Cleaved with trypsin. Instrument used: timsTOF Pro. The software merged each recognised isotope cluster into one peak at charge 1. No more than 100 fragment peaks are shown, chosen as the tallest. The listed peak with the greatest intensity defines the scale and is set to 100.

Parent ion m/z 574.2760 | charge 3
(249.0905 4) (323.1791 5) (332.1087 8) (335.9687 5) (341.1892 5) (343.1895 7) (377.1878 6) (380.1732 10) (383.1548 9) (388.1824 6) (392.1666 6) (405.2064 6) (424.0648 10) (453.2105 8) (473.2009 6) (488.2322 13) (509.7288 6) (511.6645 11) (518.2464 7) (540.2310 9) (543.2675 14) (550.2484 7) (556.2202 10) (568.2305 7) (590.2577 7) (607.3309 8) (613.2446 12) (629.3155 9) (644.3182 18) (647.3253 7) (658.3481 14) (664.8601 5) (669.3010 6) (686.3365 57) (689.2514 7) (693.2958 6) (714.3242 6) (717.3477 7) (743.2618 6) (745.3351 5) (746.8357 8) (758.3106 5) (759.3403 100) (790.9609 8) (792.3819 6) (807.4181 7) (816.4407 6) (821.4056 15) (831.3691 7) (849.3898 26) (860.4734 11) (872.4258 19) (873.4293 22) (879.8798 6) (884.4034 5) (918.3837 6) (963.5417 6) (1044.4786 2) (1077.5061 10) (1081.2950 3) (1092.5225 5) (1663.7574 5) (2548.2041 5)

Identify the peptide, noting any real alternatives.
KEEELGYLDTMAHGK (confidence 0.99)

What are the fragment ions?
y3-H2O 323.1791
y3 341.1892
y7++ 380.1732
y9-NH3++ 509.7288
y9++ 518.2464
y5 543.2675
b5 629.3155
y6 644.3182
b6-NH3 669.3010
b6 686.3365
y7 759.3403
a7 821.4056
b7-H2O 831.3691
b7 849.3898
y8 872.4258
b9 1077.5061
y10 1092.5225

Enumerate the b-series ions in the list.
b5, b6, b7 and b9.

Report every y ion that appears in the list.
y3, y5, y6, y7, y8, y9 and y10.